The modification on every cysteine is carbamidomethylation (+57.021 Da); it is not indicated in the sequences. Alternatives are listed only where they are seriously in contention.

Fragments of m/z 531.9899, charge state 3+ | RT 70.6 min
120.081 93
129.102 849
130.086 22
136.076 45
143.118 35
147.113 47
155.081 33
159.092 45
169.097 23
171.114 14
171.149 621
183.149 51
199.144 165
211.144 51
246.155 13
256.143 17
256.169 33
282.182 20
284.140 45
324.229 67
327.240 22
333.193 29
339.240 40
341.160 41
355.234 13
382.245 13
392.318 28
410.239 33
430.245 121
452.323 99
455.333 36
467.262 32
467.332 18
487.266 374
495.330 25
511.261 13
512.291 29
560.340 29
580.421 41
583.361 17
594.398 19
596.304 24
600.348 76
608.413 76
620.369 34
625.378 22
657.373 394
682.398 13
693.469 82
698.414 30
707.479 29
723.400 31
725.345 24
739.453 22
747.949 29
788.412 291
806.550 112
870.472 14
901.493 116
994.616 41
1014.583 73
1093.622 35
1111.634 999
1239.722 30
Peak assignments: y1 +K at 147.113, y2 +W at 333.193, y3 +P at 430.245, y4 +G at 487.266, y5 +I at 600.348, y6 +G at 657.373, y7 +M at 788.412, y8 +L at 901.493, y9 +L at 1014.583, y10 +P at 1111.634, y11 +K at 1239.722, y11^2 at 620.369, y13^2 +GV at 698.414, y14^2 +V at 747.949, b2 +VV at 199.144, b3 +G at 256.169, b4 +V at 355.234, b7 +KPL at 693.469, b8 +L at 806.550, b10 +MG at 994.616, y1-H2O at 129.102, y1-NH3 at 130.086, b6-NH3^2 at 282.182, a2 at 171.149, a4 at 327.240, int GI-CO at 143.118, int GP at 155.081, int GI at 171.114, int PL-CO at 183.149, int PL at 211.144, int PW-CO at 256.143, int PW at 284.140, int PLL at 324.229, int KPL at 339.240, int GPW at 341.160, int GVKP at 382.245, int KPLL at 452.323, int PLLMG at 512.291, int PLLMGI at 625.378, imm. W at 159.092
Proposed peptides:
1. VVGVKPLLMGIGPWK 99%
Formula: C77H128N18O16S; Matched intensity: 88%; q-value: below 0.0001; Protein's organism: Sordaria macrospora; Cleavage: one end was not made by the enzyme; Order not shown by the fragments: none

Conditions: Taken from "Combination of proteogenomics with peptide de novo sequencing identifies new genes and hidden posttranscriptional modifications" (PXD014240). Taxon: Sordaria macrospora. Peptides were generated by digestion with trypsin.